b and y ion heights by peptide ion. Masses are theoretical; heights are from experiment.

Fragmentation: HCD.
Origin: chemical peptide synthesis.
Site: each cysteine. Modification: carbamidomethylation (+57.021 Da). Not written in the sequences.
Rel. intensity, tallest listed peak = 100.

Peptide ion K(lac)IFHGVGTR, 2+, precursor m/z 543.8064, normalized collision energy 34
175.119 37 y1
313.672 29 y6^2
314.207 24 b2
333.188 11 y3
387.206 24 y7^2
432.257 7 y4
443.748 6 y8^2
461.276 8 b3
489.278 63 y5
598.335 4 b4
626.337 50 y6
655.356 4 b5
754.425 4 b6
773.405 100 y7
811.446 1 b7
886.489 15 y8

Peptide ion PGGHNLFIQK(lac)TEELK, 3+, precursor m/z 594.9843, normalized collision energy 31
147.113 100 y1
155.081 21 b2
175.085 12 b4^2
212.103 12 b3
232.106 86 b5^2
260.197 64 y2
288.648 91 b6^2
310.169 15 y5^2
349.162 14 b4
362.182 78 b7^2
389.239 30 y3
410.227 10 y6^2
463.205 37 b5
474.256 26 y7^2
482.754 13 b9^2
518.282 30 y4
530.798 8 y8^2
576.289 99 b6
582.812 3 b10^2
619.330 89 y5
633.336 10 b11^2
723.357 99 b7
762.378 13 b13^2
818.920 3 b14^2
819.446 79 y6
836.441 22 b8
843.446 13 y14^2
947.504 69 y7
964.500 10 b9
1060.589 38 y8
1164.616 4 b10
1207.657 10 y9

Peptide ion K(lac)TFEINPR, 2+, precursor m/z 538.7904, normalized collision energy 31
175.119 7 y1
272.172 21 y2
302.171 23 b2
386.215 16 y3
388.208 1 y6^2
449.239 6 b3
499.299 31 y4
578.282 5 b4
628.341 30 y5
691.366 1 b5
775.410 100 y6
805.409 1 b6
876.457 47 y7

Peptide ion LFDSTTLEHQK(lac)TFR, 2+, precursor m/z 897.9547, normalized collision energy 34
175.119 99 y1
261.160 42 b2
322.187 18 y2
376.187 38 b3
423.235 23 y3
463.219 11 b4
564.266 5 b5
616.325 7 y9^2
623.351 34 y4
710.365 16 y11^2
751.410 49 y5
778.398 44 b7
888.469 100 y6
1017.511 92 y7
1044.500 6 b9
1130.595 40 y8
1231.643 39 y9
1332.691 16 y10
1419.723 13 y11
1534.750 19 y12

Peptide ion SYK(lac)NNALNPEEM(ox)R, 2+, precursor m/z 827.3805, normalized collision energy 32
175.119 24 y1
251.103 5 b2
322.154 12 y2
451.219 49 b3
489.238 6 b8^2
565.262 3 b4
580.240 3 y4
602.275 2 y10^2
677.292 100 y5
750.342 10 b6
791.335 71 y6
904.419 31 y7
975.456 16 y8
1089.499 22 y9
1203.542 29 y10
1203.564 29 b10
1403.658 5 y11
1566.722 3 y12